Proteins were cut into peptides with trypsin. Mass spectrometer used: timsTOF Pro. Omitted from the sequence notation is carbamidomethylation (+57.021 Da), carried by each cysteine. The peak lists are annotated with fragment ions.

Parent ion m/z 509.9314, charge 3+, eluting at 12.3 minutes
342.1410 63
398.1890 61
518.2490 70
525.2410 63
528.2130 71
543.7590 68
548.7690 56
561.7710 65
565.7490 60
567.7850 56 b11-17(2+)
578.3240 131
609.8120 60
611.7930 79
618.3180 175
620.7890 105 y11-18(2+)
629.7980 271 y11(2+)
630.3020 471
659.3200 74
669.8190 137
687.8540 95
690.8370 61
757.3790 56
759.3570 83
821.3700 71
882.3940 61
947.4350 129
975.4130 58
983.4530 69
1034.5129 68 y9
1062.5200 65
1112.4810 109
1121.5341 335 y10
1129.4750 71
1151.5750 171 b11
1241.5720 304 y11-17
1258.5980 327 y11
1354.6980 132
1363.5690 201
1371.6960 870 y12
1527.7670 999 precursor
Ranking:
* GVIHSGREDLSTEK (0.90)
Mods: none
Chemical formula: C63H106N20O24
Theoretical neutral mass: 1526.7689 Da
Mass error: +2.3 ppm
Intensity explained: 54%
Residues whose order the peaks leave open: G1-V2, G6-S11, T12-K14